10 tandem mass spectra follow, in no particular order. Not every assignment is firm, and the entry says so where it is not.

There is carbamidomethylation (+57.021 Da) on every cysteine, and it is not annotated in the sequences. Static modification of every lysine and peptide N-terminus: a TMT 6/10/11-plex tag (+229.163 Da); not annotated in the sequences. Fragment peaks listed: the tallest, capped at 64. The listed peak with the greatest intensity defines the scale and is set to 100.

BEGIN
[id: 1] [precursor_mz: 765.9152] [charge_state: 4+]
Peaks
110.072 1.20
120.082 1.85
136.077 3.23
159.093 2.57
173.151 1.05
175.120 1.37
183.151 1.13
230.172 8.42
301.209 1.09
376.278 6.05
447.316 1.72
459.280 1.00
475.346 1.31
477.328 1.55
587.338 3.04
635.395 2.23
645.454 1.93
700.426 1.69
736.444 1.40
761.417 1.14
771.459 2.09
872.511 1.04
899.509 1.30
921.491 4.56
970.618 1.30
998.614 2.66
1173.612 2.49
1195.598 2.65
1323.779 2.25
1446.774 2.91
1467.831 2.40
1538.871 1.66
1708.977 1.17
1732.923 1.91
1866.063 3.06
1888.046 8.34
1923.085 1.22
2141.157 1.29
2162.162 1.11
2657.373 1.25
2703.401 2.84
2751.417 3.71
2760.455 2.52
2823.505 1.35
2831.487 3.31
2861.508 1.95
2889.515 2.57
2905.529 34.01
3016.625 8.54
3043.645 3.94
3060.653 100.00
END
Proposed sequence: AGTQLATWDALTRPIVSEYTGTTK + a sodium ion in place of a proton (+21.982 Da) (site open)
Conf.: 0.90
Fragment ions: 3060.65 is precursor | 230.17 is tag ion | 376.28 is y1 | 136.08 is Imm-Y | 1866.06 is y15 | 587.34 is b4 | 1195.60 is b9 | 159.09 is Imm-W | 2760.46 is y23 | 635.40 is y4 | 771.46 is b6 | 700.43 is b5 | 477.33 is y2 | 736.44 is y5 | 899.51 is y6 | 761.42 is precursor-H2O++++ | 2162.16 is b18 | 301.21 is b1 | 872.51 is b7 | 459.28 is b3

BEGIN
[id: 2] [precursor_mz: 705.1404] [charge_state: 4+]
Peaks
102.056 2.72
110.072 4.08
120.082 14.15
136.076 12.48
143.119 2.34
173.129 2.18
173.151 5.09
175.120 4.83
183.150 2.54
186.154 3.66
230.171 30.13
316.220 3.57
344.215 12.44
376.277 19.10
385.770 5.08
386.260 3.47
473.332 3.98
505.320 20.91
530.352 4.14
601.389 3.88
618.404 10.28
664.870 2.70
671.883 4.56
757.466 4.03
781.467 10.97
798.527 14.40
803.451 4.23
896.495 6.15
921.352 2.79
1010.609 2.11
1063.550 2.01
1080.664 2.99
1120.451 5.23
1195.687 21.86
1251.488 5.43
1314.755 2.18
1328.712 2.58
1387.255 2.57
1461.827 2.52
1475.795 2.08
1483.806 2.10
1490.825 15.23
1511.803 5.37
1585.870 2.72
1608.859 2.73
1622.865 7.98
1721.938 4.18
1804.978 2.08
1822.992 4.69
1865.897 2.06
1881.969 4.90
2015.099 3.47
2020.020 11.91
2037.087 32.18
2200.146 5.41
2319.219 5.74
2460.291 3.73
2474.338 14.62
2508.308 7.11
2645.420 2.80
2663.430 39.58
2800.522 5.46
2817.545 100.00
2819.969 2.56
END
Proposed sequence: not identified

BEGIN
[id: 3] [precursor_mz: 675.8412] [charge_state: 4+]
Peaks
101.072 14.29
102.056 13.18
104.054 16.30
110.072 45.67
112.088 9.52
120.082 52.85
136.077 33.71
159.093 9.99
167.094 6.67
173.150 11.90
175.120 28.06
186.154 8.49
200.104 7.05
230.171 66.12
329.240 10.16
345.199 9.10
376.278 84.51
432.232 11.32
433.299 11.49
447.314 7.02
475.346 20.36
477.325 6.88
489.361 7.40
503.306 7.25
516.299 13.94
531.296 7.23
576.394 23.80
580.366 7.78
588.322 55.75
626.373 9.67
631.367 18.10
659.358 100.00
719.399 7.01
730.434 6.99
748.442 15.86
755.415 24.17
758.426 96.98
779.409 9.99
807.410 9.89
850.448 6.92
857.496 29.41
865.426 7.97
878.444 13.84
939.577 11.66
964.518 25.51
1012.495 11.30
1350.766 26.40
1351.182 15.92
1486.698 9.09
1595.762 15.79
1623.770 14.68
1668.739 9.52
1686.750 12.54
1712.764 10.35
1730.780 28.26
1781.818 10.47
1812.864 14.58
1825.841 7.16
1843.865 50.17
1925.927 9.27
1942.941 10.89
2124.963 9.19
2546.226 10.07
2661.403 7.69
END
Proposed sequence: DSVGAVVLGEYEHISEGDTVK with a calcium ion in place of two protons (+37.947 Da) (unlocalised)
Conf.: 0.90
Fragment ions: 659.36 is b5 | 758.43 is b6 | 376.28 is y1 | 230.17 is tag ion | 588.32 is b4 | 1843.87 is y14 | 110.07 is Imm-H | 136.08 is Imm-Y | 857.50 is b7 | 1730.78 is y13 | 964.52 is y7 | 576.39 is y3 | 475.35 is y2 | 631.37 is a5 | 748.44 is y5 | 1595.76 is a13 | 1623.77 is b13 | 102.06 is Imm-E | 432.23 is b2 | 1012.50 is y16-H2O++ | 1942.94 is y15 | 1712.76 is y13-H2O | 2124.96 is b18 | 345.20 is b1 | 1486.70 is b12 | 503.31 is a3 | 531.30 is b3 | 1825.84 is y14-H2O | 730.43 is y5-H2O

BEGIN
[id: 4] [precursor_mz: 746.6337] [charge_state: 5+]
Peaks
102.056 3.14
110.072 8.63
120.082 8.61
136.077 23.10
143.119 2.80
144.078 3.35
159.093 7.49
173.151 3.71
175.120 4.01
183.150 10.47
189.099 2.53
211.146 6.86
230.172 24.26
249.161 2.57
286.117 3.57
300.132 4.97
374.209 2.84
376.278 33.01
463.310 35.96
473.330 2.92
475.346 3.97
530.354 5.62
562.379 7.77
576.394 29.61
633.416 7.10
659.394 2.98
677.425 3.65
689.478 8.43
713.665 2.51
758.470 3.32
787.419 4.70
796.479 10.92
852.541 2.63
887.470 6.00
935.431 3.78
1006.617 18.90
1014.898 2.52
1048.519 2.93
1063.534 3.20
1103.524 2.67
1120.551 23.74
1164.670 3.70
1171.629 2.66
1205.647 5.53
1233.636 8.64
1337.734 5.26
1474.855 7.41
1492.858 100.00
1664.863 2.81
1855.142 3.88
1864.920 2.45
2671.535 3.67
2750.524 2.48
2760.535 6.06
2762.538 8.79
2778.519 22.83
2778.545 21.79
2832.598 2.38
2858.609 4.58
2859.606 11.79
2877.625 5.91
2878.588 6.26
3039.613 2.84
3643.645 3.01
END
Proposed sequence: GQVLCKP(+15.99)GSIKPHTHFTGEVYILSK
Conf.: 0.30
Fragment ions: 463.31 is y2 | 376.28 is y1 | 576.39 is y3 | 230.17 is tag ion | 136.08 is Imm-Y | 2778.55 is b19 | 2859.61 is b20-H2O | 110.07 is Imm-H | 120.08 is Imm-F | 689.48 is y4 | 2760.54 is b19-H2O | 2877.63 is b20 | 102.06 is Imm-E | 852.54 is y5

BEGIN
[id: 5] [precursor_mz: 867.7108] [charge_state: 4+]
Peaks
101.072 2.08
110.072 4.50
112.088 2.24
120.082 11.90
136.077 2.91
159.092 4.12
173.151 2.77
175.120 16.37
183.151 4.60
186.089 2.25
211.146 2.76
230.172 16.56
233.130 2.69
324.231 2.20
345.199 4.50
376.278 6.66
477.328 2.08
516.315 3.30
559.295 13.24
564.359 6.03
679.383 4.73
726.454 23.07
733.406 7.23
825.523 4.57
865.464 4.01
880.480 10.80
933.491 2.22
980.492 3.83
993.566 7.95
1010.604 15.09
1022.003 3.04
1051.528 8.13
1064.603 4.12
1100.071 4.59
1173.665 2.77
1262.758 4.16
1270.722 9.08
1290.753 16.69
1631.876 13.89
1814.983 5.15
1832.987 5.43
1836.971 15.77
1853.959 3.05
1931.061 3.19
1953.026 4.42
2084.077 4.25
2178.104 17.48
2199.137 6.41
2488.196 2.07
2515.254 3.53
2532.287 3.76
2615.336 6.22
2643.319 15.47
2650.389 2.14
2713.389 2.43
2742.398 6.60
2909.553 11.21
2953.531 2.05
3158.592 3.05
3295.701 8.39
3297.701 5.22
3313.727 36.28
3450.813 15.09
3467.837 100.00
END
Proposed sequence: DVDLFNKPEDISVMNPYGQVPILVER plus a sodium ion in place of a proton (+21.982 Da), site not determined
Conf.: 0.90
Fragment ions: 3467.84 is precursor | 726.45 is y6 | 2178.10 is y19 | 1290.75 is b7 | 230.17 is tag ion | 175.12 is y1 | 2643.32 is b19 | 1010.60 is y9 | 559.30 is b3 | 120.08 is Imm-F | 2909.55 is y23 | 1270.72 is y11 | 993.57 is y9-NH3 | 2742.40 is b20 | 2615.34 is a19 | 1814.98 is y16 | 825.52 is y7 | 345.20 is b1 | 1953.03 is b13 | 2084.08 is b14 | 1262.76 is a7 | 2515.25 is b18 | 516.32 is y4 | 1853.96 is b12 | 136.08 is Imm-Y | 1173.67 is y10 | 112.09 is Imm-R-NH3 | 933.49 is b6 | 324.23 is internal PIL | 101.07 is Imm-Q

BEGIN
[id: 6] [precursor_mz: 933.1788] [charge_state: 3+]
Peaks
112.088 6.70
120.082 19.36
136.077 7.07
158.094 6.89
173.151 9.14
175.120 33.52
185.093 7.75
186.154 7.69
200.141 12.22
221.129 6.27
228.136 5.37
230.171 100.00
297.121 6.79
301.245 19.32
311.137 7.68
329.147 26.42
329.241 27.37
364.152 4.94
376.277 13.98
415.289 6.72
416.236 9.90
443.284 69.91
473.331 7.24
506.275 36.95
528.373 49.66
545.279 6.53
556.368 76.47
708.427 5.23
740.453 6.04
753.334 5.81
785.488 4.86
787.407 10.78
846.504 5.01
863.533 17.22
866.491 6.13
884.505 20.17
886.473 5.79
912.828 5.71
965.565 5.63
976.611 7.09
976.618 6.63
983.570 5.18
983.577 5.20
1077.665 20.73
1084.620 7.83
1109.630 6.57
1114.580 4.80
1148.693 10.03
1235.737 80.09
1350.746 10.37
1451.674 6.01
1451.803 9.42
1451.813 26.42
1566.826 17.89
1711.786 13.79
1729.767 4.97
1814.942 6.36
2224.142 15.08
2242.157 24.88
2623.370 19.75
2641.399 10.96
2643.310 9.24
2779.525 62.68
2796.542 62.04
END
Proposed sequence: VNIP(+15.99)SQVTFDTDSATIKPSFR
Conf.: 0.50
Fragment ions: 230.17 is tag ion | 1235.74 is y9 | 556.37 is b3 | 443.28 is b2 | 528.37 is a3 | 506.28 is y4 | 175.12 is y1 | 329.24 is b1 | 329.15 is internal P(+15.99)SQ | 2242.16 is y18 | 1077.67 is y7 | 884.51 is b6 | 2623.37 is b20 | 120.08 is Imm-F | 301.25 is a1 | 1566.83 is y12 | 863.53 is y5 | 2224.14 is y18-H2O | 200.14 is internal NI-CO | 1350.75 is y10 | 1148.69 is y8 | 1451.80 is y11 | 1084.62 is b8 | 185.09 is internal PS | 311.14 is internal P(+15.99)SQ-H2O | 976.61 is y6 | 158.09 is y1-NH3 | 415.29 is a2 | 112.09 is Imm-R-NH3 | 1814.94 is y14 | 866.49 is b6-H2O | 965.57 is b7-H2O | 228.14 is internal NI | 983.57 is b7 | 846.50 is y5-NH3 | 364.15 is internal TFD

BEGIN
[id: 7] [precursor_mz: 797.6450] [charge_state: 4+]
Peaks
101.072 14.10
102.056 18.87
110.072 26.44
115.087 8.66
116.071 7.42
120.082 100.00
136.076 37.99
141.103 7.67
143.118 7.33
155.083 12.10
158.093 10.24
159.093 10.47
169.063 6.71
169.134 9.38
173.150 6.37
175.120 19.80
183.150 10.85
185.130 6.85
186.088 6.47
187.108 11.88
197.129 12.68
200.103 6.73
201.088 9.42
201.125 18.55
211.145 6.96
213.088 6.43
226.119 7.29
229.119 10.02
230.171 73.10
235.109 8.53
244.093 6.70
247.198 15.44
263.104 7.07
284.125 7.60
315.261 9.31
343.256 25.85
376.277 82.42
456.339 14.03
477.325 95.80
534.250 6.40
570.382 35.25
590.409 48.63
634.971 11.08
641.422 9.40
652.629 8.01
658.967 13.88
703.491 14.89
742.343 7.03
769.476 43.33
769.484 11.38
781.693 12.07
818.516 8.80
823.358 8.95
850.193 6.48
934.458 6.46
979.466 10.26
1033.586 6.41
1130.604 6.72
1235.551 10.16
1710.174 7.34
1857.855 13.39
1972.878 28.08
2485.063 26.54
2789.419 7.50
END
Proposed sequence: LINAQFSQSQESAADDYSFDLLTK plus a potassium ion in place of a proton (+37.956 Da), site not determined
Conf.: 0.90
Fragment ions: 120.08 is Imm-F | 477.33 is y2 | 376.28 is y1 | 230.17 is tag ion | 590.41 is y3 | 769.48 is b5 | 136.08 is Imm-Y | 570.38 is b3 | 1972.88 is b16 | 2485.06 is b20 | 343.26 is b1 | 102.06 is Imm-E | 201.13 is internal DL-CO | 703.49 is y4 | 101.07 is Imm-Q | 456.34 is b2 | 1857.86 is b15 | 158.09 is internal NA-CO | 229.12 is internal DL | 641.42 is b4 | 315.26 is a1 | 818.52 is y5 | 235.11 is internal FS | 263.10 is internal FD | 742.34 is y10++ | 200.10 is internal AQ | 186.09 is internal NA

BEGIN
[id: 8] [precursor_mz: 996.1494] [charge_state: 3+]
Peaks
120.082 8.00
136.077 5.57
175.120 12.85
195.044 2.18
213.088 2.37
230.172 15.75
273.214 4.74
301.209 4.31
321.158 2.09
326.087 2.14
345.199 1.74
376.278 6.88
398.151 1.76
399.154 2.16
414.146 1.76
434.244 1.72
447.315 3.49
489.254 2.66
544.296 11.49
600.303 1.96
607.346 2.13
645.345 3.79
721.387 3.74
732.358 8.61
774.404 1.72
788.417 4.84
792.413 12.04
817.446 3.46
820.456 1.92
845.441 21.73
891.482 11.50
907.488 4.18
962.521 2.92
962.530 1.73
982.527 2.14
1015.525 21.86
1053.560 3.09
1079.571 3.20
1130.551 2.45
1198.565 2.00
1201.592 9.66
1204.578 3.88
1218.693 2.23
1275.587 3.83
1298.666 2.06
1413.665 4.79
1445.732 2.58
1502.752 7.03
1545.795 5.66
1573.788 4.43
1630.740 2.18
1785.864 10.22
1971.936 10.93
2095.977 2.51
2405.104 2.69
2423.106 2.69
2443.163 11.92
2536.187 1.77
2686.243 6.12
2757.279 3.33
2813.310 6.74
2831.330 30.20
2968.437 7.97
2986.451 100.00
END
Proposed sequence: unknown

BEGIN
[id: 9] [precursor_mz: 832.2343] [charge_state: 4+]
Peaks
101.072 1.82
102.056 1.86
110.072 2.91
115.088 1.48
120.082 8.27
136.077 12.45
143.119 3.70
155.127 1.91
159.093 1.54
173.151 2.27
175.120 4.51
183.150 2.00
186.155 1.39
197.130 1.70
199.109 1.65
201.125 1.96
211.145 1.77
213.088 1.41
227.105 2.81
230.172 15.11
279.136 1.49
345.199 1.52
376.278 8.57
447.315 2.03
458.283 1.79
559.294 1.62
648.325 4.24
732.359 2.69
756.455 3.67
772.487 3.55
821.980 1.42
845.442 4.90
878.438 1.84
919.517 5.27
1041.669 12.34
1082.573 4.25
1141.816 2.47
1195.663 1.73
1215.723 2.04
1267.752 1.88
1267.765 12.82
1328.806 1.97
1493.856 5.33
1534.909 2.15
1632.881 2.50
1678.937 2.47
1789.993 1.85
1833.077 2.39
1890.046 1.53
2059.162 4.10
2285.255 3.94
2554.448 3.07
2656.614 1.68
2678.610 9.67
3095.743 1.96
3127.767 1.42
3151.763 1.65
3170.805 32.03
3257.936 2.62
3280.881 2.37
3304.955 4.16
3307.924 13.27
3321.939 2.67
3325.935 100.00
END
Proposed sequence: none found

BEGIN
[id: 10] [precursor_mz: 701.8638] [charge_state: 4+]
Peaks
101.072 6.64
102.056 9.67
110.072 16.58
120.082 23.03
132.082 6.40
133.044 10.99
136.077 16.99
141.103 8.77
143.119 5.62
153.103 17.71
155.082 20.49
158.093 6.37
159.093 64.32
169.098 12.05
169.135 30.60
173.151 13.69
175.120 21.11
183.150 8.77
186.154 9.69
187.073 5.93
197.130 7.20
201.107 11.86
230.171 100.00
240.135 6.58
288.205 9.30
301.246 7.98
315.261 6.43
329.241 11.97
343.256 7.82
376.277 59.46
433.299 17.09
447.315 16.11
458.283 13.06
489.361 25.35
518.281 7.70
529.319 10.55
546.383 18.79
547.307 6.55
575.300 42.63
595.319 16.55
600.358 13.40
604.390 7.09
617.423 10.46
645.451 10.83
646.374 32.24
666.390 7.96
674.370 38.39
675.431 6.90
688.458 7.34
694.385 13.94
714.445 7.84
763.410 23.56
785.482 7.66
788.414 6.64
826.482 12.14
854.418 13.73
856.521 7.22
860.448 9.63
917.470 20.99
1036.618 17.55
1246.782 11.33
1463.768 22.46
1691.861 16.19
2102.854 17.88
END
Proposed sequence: SGGSGVWGPVPMPANAALNDADLK plus a sodium ion in place of a proton (+21.982 Da), site not determined
Conf.: 0.40
Fragment ions: 230.17 is tag ion | 159.09 is Imm-W | 376.28 is y1 | 575.30 is b5 | 674.37 is b6 | 646.37 is a6 | 489.36 is y2 | 1463.77 is y12 | 917.47 is b8 | 1691.86 is y14 | 860.45 is b7 | 518.28 is b4 | 604.39 is y3 | 675.43 is y4 | 547.31 is a5

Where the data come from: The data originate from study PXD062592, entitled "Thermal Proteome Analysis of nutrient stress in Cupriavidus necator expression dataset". Species: Cupriavidus necator H16. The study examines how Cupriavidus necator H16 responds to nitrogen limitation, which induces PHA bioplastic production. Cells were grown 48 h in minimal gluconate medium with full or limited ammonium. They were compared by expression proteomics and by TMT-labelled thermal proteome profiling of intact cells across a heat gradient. Protease for the digest: trypsin. Instrument = Q Exactive. These are deconvoluted peaks, so an ion of higher charge, the precursor included, can appear at its 1+ m/z.